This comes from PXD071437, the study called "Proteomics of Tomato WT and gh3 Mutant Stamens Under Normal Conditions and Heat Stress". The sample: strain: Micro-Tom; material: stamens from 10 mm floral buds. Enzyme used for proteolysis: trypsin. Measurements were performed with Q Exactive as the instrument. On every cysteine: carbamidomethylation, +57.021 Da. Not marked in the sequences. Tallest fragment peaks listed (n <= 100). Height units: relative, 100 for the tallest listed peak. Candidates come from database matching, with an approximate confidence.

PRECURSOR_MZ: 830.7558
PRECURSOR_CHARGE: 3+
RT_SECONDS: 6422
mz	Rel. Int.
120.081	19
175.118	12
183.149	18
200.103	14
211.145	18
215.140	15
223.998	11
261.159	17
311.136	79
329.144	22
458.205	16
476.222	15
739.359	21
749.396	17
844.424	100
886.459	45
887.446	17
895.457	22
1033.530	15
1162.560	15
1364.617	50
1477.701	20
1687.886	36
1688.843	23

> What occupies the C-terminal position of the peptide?
Arginine [R].

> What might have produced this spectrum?
EAQFILTPLLSDEFHEANFLR
Probability: 90%

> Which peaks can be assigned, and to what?
120.081 = immonium F, 175.118 = y1, 183.149 = int. PL-CO, 200.103 = int. AQ, 211.145 = int. PL, 215.140 = int. LT, 261.159 = int. FI, 311.136 = b3-H2O, 329.144 = b3, 458.205 = b4-H2O, 739.359 = y12^2, 749.396 = y6, 844.424 = y14^2, 886.459 = y7, 1033.530 = y8, 1162.560 = y9, 1364.617 = y11, 1477.701 = y12

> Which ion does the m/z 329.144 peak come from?
That peak, m/z 329.144, is b3: the first 3 residues (EAQ), charge 1+.

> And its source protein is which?
CCR4-NOT transcription complex subunit 1-like (LOC101267935, A0A3Q7EKB0), residues 188 to 208.

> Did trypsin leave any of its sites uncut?
Zero missed sites.

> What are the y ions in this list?
y1, y6, y7, y8, y9, y11, y12 and y14.